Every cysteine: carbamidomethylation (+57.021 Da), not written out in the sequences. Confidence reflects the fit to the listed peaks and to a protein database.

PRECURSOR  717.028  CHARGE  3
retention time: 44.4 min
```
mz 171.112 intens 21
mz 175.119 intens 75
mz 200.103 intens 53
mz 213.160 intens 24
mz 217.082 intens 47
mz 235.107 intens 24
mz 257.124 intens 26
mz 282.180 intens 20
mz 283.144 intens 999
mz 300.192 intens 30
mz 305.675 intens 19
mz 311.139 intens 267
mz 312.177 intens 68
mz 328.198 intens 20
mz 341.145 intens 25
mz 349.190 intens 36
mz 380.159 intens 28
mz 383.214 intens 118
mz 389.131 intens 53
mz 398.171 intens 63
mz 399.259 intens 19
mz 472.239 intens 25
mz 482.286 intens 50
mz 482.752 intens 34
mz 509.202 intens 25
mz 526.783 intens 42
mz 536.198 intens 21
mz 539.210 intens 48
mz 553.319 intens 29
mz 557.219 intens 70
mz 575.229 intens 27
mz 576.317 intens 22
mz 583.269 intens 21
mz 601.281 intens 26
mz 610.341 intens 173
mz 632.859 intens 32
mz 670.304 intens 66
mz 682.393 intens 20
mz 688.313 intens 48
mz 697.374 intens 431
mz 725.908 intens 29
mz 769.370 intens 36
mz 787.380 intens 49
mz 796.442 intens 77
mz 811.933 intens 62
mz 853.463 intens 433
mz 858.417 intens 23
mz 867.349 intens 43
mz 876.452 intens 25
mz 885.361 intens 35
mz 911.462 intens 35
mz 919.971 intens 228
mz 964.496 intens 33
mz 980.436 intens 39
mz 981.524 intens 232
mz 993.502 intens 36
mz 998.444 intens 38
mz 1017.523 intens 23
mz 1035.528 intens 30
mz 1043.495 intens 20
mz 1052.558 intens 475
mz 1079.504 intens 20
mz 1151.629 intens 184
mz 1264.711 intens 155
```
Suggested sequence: YFSEGDSVLVAQGVSGAVAHR
Match probability: 0.99
Mods: none
Formula: C94H145N27O31
Bond coverage: 19 of 20
Residues the ladder does not order: G5-D6
What each peak is: a2 (283.144); y11 (1052.558); y9 (853.463); y7 (697.374); b2 (311.139); y10 (981.524); y19²⁺ (919.971); y12 (1151.629); y6 (610.341); y13 (1264.711); y3 (383.214); y8 (796.442); y1 (175.119); y2 (312.177); b3 (398.171); y17²⁺ (811.933); internal AQ (200.103); internal SEGD (389.131); y4 (482.286); internal SE (217.082); b8-H2O (867.349); y11²⁺ (526.783); b9-H2O (980.436); b9 (998.444); y7²⁺ (349.190); y20²⁺ (993.502); b8 (885.361); y19-NH3²⁺ (911.462); y10-NH3²⁺ (482.752); y10-NH3 (964.496); y13²⁺ (632.859); internal SVL (300.192); y11-NH3 (1035.528); y15²⁺ (725.908); y5 (553.319); b3-H2O (380.159); internal AQG (257.124); b4-H2O (509.202); y18²⁺ (876.452); internal FS (235.107); internal VL (213.160); y12²⁺ (576.317); internal VA (171.112); y14²⁺ (682.393); b10-H2O (1079.504); internal SVL-H2O (282.180); y6²⁺ (305.675); internal SVLV (399.259)

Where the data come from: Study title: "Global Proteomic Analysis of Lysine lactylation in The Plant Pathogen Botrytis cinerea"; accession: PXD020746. The sample: organism: Botrytis cinerea; strain: B05.10; material: mycelium; genotype: wild type; medium: YEPD; extract: anti-lactyllysine enriched tryptic peptides. Proteolysis was carried out with trypsin. Instrument and fragmentation method: Q Exactive HF, HCD.